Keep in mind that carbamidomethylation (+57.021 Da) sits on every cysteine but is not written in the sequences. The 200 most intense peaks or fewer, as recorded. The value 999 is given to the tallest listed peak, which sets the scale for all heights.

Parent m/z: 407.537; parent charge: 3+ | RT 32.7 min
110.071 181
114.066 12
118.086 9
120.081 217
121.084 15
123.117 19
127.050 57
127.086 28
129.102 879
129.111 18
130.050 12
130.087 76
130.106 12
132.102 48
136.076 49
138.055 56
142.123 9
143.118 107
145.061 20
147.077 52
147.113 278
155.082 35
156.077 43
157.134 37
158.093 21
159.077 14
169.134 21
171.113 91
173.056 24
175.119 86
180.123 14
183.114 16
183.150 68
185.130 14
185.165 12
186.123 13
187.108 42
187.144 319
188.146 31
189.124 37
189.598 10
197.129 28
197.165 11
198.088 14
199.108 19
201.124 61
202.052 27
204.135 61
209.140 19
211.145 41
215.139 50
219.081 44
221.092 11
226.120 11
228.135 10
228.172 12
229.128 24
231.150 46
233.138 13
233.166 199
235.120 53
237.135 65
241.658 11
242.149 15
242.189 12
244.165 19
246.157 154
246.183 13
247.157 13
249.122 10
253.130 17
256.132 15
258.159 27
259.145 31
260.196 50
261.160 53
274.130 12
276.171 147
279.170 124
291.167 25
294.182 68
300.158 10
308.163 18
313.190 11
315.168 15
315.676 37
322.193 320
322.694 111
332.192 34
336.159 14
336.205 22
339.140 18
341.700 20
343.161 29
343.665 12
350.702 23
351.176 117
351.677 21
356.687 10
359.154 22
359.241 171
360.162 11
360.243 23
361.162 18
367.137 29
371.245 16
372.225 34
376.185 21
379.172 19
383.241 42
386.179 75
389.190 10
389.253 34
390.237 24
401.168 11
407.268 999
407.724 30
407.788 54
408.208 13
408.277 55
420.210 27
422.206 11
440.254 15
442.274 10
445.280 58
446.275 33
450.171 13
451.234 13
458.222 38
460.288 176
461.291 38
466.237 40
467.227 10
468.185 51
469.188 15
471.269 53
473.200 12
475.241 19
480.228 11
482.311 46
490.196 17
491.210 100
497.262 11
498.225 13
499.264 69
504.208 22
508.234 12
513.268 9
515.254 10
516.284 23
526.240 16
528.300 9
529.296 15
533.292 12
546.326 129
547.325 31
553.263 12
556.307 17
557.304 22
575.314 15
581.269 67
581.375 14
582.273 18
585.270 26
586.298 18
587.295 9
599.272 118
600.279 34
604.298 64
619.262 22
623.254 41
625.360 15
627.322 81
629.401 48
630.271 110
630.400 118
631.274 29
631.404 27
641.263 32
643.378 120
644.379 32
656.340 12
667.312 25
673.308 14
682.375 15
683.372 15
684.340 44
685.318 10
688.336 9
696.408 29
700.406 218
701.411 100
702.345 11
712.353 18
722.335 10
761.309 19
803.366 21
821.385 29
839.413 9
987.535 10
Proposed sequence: GDVKDDMTIAR (90%)
Calculated monoisotopic mass: 1219.5867 Da | Matched intensity: 10%
Matched peaks:
y4+ 460.29
y3+ 359.24
y2+ 246.16
b6+ 630.27
y1+ 175.12
y8-H2O++ 466.24
y4+ isotope 461.29
y7+ 821.39
b6+ isotope 631.27
y2-NH3+ 229.13
b2+ 173.06
y3+ isotope 360.24
y7-H2O+ 803.37
y1-NH3+ 158.09
a2+ 145.06
y8++ 475.24
b7+ 761.31
y3++ 180.12
b5-NH3+ 498.23
y2+ isotope 247.16
y4-H2O+ 442.27
b5-H2O++ 249.12

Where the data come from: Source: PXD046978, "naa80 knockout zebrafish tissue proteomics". Sampled organism(s): Danio rerio. The sample: material: gut; genotype: wild type. Enzyme used for proteolysis: trypsin. MS2 spectra: HCD, acquired on Orbitrap Exploris 480.